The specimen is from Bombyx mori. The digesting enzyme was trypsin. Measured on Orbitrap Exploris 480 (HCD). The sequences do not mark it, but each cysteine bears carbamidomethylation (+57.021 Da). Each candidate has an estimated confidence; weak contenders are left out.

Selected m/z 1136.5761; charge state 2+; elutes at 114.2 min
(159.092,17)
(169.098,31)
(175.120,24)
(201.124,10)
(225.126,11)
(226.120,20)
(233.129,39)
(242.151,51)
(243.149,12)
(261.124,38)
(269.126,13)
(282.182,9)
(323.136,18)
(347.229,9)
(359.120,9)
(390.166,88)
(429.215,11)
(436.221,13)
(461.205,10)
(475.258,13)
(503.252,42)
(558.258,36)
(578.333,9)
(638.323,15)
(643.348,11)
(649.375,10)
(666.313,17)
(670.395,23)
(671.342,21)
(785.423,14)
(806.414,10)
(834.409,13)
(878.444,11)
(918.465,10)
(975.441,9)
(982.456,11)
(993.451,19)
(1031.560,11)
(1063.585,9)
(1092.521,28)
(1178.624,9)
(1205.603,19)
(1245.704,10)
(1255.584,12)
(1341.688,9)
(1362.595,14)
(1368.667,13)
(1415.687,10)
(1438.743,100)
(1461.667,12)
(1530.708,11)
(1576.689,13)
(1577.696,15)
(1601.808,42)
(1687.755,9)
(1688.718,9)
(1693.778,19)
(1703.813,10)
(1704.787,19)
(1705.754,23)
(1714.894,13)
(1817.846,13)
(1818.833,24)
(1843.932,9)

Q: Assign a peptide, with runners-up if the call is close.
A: PAPYEIYPYFFVDSHVISK
How sure: high

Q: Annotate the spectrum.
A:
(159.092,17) n/a
(169.098,31) b2
(175.120,24) n/a
(201.124,10) n/a
(225.126,11) n/a
(226.120,20) n/a
(233.129,39) n/a
(242.151,51) n/a
(243.149,12) n/a
(261.124,38) n/a
(269.126,13) n/a
(282.182,9) n/a
(323.136,18) n/a
(347.229,9) y3
(359.120,9) n/a
(390.166,88) internal-PYE
(429.215,11) b4
(436.221,13) n/a
(461.205,10) internal-APYE
(475.258,13) n/a
(503.252,42) internal-PYEI
(558.258,36) b5
(578.333,9) n/a
(638.323,15) n/a
(643.348,11) a6
(649.375,10) n/a
(666.313,17) internal-PYEIY
(670.395,23) y6
(671.342,21) b6
(785.423,14) y7
(806.414,10) a7
(834.409,13) b7
(878.444,11) n/a
(918.465,10) n/a
(975.441,9) n/a
(982.456,11) n/a
(993.451,19) n/a
(1031.560,11) y9
(1063.585,9) n/a
(1092.521,28) n/a
(1178.624,9) y10
(1205.603,19) n/a
(1245.704,10) n/a
(1255.584,12) n/a
(1341.688,9) y11
(1362.595,14) n/a
(1368.667,13) n/a
(1415.687,10) n/a
(1438.743,100) y12
(1461.667,12) n/a
(1530.708,11) n/a
(1576.689,13) n/a
(1577.696,15) n/a
(1601.808,42) y13
(1687.755,9) n/a
(1688.718,9) n/a
(1693.778,19) n/a
(1703.813,10) n/a
(1704.787,19) n/a
(1705.754,23) n/a
(1714.894,13) y14
(1817.846,13) n/a
(1818.833,24) n/a
(1843.932,9) y15

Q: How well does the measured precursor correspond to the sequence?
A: A theoretical m/z of 1136.5699 puts the error at +5.5 ppm.

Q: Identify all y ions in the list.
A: y3, y6, y7, y9, y10, y11, y12, y13, y14 and y15.